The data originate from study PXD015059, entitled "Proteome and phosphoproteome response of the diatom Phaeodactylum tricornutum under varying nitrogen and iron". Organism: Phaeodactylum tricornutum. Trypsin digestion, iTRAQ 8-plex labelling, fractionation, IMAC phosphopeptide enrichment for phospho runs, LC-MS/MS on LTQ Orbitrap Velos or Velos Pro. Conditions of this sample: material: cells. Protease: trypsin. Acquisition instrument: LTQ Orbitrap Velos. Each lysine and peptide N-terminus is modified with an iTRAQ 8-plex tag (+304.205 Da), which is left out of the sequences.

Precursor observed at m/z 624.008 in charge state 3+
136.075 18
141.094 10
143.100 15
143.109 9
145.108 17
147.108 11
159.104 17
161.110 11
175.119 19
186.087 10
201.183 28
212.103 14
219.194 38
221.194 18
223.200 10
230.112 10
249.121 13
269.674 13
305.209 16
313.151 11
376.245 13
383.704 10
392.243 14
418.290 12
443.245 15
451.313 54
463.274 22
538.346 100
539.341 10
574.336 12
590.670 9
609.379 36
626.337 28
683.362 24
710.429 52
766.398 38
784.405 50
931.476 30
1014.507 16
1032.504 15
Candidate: SAYGTFTQTASK
ID confidence: 99%
Modifications: only the fixed ones | Elemental formula: C69[13C]14H132N20[15N]2O26 | Explained intensity: 63% | Bond coverage: 11 of 11 | Protein match: Mitochondrial carrier (PTTT1_LOCUS15778, A0A8J9X3F5) | Position in protein: 191-202 | Organism: Phaeodactylum tricornutum | Neutral mass: 1869.002 Da | Residues the ladder does not order: none
What each peak is: 451.31 = y1; 538.35 = y2; 269.67 = y2^2; 609.38 = y3; 710.43 = y4; 392.24 = b1; 463.27 = b2; 626.34 = b3; 683.36 = b4; 784.41 = b5; 931.48 = b6; 1032.50 = b7; 766.40 = b5-H2O; 1014.51 = b7-H2O; 230.11 = internal TQ; 249.12 = internal TF; 136.08 = imm(Y); 305.21 = intact tag